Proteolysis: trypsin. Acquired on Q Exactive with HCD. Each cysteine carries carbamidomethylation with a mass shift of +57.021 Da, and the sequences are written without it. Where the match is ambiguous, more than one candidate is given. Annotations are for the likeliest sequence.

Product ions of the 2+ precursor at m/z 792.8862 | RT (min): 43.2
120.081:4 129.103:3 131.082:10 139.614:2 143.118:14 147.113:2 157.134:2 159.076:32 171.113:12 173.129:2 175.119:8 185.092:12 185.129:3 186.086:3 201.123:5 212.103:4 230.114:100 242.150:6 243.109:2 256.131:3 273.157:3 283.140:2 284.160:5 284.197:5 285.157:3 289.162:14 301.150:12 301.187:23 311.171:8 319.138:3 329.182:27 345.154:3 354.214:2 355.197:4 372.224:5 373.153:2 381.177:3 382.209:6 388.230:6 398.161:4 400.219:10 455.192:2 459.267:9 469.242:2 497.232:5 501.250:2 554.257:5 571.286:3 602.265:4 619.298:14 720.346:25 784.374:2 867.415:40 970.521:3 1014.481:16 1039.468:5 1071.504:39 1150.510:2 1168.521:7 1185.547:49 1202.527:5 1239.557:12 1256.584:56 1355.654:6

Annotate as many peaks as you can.
y1 175.119, y2 289.162, y3 388.230, y4 459.267, y5 619.298, y6 720.346, y7 867.415, y8 1014.481, y9 1071.504, y10 1185.547, y11 1256.584, y12 1355.654, b2 159.076, b3 230.114, b4 329.182, b5 400.219, b7 571.286, y10-NH3 1168.521, y11-NH3 1239.557, b3-H2O 212.103, b4-H2O 311.171, b5-H2O 382.209, b6-NH3 497.232, b7-NH3 554.257, a2 131.082, a4 301.187, a5 372.224, parent-NH3^2 784.374, int AV-CO 143.118, int AV 171.113, int AN 186.086, int AAV 242.150, int ANG 243.109, int VAN 285.157, int NGF 319.138, F immonium 120.081

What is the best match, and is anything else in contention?
SAAVANGFFTCAVNR
Estimated probability: 0.99

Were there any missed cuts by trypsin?
Missed sites: 0.

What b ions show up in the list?
b2, b3, b4, b5 and b7.